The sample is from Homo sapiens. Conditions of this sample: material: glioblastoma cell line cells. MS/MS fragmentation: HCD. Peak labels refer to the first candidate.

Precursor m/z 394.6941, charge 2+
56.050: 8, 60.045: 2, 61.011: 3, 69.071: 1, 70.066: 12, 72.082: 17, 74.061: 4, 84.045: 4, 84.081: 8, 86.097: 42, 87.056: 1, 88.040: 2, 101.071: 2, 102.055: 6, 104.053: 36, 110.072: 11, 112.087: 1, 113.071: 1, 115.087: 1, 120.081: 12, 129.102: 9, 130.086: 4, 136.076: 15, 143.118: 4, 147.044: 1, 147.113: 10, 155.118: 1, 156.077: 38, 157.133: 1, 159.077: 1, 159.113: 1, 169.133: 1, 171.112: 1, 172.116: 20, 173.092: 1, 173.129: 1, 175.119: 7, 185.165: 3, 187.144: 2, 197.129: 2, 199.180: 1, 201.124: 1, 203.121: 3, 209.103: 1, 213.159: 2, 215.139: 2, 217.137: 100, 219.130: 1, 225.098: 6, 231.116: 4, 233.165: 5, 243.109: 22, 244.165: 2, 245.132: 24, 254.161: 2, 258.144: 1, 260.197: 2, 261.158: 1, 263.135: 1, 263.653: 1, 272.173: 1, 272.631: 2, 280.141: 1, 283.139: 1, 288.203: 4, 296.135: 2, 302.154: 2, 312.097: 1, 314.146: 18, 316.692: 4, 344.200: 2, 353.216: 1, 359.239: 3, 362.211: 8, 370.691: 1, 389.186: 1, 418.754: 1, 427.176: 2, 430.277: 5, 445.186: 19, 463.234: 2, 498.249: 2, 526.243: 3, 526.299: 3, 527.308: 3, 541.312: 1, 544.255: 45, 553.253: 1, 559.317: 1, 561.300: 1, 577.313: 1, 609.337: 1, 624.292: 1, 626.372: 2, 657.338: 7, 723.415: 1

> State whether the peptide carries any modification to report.
No, none.

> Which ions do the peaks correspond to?
y1 +H = 156.077, y2 +S = 243.109, y3 +A = 314.146, y4 +M = 445.186, y5 +V = 544.255, y5++ = 272.631, y6 +I = 657.338, b2 +MI = 245.132, b3 +V = 344.200, y2-H2O = 225.098, y3-H2O = 296.135, y4-H2O = 427.176, y5-H2O = 526.243, a2 = 217.137, internal AS = 159.077, internal IV-CO = 185.165, internal VM-CO = 203.121, internal IV = 213.159, internal VM = 231.116, internal VMA = 302.154, internal VMAS = 389.186, imm. S = 60.045, imm. V = 72.082, imm. L/I = 86.097, imm. M = 104.053, imm. H = 110.072

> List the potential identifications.
MIVMASH
Assignment confidence: secure

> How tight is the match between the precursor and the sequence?
That is an error of +2.0 ppm, since the calculated m/z is 394.6933.